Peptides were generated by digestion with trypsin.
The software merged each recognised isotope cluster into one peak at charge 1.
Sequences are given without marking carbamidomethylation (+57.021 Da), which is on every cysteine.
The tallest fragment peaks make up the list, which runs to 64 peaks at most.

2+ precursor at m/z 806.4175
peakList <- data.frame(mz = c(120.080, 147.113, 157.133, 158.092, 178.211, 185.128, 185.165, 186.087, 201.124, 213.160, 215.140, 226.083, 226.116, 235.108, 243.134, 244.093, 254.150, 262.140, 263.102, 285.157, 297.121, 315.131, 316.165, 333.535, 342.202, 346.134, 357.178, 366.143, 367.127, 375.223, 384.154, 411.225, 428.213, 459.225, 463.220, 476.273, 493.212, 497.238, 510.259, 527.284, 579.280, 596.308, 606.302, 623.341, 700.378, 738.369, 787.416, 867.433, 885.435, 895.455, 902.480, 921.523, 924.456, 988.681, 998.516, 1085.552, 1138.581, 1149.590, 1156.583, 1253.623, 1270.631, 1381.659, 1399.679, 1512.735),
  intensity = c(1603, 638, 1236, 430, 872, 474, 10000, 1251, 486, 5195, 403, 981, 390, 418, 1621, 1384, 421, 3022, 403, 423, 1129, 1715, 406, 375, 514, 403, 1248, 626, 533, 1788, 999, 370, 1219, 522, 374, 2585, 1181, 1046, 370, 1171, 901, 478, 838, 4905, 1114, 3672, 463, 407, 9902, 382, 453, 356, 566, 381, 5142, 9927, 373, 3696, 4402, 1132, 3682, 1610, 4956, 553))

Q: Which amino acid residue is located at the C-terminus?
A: K = lysine.

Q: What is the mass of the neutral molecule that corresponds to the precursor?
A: Using (m/z − 1.00728) × 2, the mass is 1610.820 Da.

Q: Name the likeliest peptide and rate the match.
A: VLENASIFDFTIDK (prob. 0.99)

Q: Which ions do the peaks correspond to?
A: immonium F (120.080) | y1 (147.113) | int. NA-28 (158.092) | a2 (185.165) | int. NA (186.087) | int. SI (201.124) | b2 (213.160) | int. TI (215.140) | int. EN-18 (226.083) | int. FD-28 (235.108) | int. LE (243.134) | int. EN (244.093) | y2 (262.140) | int. FD (263.102) | int. ENA-18 (297.121) | int. ENA (315.131) | b3 (342.202) | int. LEN (357.178) | y3 (375.223) | int. LENA (428.213) | int. SIFD (463.220) | y4 (476.273) | b5-17 (510.259) | b5 (527.284) | b6-18 (596.308) | y5 (623.341) | y6 (738.369) | y7-18 (867.433) | y7 (885.435) | y8 (998.516) | y9 (1085.552) | y10-18 (1138.581) | y10 (1156.583) | y11 (1270.631) | y12-18 (1381.659) | y12 (1399.679)